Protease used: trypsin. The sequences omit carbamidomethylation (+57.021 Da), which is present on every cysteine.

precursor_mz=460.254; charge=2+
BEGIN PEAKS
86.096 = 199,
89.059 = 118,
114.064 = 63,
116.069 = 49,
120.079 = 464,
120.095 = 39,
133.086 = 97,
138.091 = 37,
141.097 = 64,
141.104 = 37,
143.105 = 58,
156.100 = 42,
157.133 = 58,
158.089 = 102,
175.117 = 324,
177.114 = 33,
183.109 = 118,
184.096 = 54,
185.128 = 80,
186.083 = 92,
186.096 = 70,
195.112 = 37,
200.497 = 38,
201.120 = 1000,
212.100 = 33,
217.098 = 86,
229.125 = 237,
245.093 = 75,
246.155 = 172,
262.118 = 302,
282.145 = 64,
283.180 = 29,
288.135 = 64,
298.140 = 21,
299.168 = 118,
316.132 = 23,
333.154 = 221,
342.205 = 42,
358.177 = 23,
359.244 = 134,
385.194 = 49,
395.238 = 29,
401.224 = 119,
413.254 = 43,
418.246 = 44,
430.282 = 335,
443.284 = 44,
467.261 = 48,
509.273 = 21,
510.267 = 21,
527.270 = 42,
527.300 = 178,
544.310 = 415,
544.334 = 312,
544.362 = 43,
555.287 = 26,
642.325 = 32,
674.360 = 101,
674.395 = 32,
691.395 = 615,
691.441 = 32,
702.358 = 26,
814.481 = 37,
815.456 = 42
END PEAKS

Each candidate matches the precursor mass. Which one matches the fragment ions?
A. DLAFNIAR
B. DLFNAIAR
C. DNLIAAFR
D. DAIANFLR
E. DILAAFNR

The peptide is DLFNAIAR (B). Matches among the b and y ions: 6 for A, 8 for B, 2 for C, 1 for D and 5 for E.

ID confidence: very high
Annotated peaks:
175.117 y1
246.155 y2
359.244 y3
430.282 y4
544.310 y5
691.395 y6
229.125 b2
674.360 b6
158.089 y1-NH3
342.205 y3-NH3
413.254 y4-NH3
527.300 y5-NH3
358.177 b3-H2O
201.120 a2
157.133 int. AI-CO
185.128 int. AI
262.118 int. FN
333.154 int. FNA
86.096 immonium L/I
120.079 immonium F